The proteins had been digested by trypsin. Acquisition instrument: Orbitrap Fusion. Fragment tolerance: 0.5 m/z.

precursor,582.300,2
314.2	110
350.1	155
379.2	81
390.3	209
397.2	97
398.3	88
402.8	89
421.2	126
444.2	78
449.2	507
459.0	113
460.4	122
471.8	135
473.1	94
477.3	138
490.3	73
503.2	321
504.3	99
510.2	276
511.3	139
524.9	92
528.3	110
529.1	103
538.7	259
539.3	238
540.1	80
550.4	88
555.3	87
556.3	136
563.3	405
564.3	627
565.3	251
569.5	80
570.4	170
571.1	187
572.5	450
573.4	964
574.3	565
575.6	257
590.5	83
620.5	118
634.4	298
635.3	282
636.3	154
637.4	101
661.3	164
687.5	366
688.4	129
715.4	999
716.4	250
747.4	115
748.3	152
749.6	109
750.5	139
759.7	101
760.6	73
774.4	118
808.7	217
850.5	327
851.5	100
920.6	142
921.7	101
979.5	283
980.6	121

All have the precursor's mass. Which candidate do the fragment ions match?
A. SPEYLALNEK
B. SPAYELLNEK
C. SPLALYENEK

Pick A, SPEYLALNEK. Counting the matched b and y ions gives 13 for A, 7 for B and 6 for C.

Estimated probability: 0.99
Fragment matches: b3 = 314.2 | y3 = 390.3 | a4 = 449.2 | b4 = 477.3 | y8²⁺ = 490.3 | y4 = 503.2 | y4+i = 504.3 | prec-H2O²⁺ = 573.4 | y5 = 574.3 | b6 = 661.3 | y6 = 687.5 | y6+i = 688.4 | b7 = 774.4 | y7 = 850.5 | y7+i = 851.5 | y8 = 979.5 | y8+i = 980.6